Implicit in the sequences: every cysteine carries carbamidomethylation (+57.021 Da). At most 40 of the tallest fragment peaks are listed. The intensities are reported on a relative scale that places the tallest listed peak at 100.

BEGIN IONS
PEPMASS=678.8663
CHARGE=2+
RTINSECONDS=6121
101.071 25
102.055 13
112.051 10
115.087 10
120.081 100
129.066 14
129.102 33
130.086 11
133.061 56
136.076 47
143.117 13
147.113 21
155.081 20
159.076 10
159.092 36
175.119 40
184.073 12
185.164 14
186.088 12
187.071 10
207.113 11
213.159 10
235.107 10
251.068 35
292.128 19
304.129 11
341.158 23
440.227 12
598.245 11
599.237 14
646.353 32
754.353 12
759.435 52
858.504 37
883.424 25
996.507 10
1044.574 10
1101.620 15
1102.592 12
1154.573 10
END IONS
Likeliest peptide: GTPGWVLTELQR, 0.99
Modifications: none; Mass error: -1.3 ppm; Bond coverage: 6 of 11; From protein: Uncharacterized protein (D9Q98_002430, A0A9D4TWH7); Taxon: Chlorella vulgaris; Measured neutral mass: 1355.718 Da
Marked peaks: [(175.119, "y1"), (646.353, "y5"), (759.435, "y6"), (858.504, "y7"), (1044.574, "y8"), (159.076, "b2"), (440.227, "internal PGWV"), (101.071, "Q immonium"), (102.055, "E immonium"), (159.092, "W immonium")]

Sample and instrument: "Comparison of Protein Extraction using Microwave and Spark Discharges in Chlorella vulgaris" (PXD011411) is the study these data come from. The material is from Chlorella vulgaris. The study compares protein extraction from the green alga Chlorella vulgaris by classical microwave treatment and by a self-developed spark discharge (plasma), and looks at protein modifications to judge which method is gentler. Proteins were recovered from the supernatant and the pellet, processed either directly after treatment or after 2 h incubation on ice. The sample: material: whole cells; treatment: spark discharge; extract: pellet; time: directly processed. Digested with trypsin. Acquisition: HCD on Q Exactive.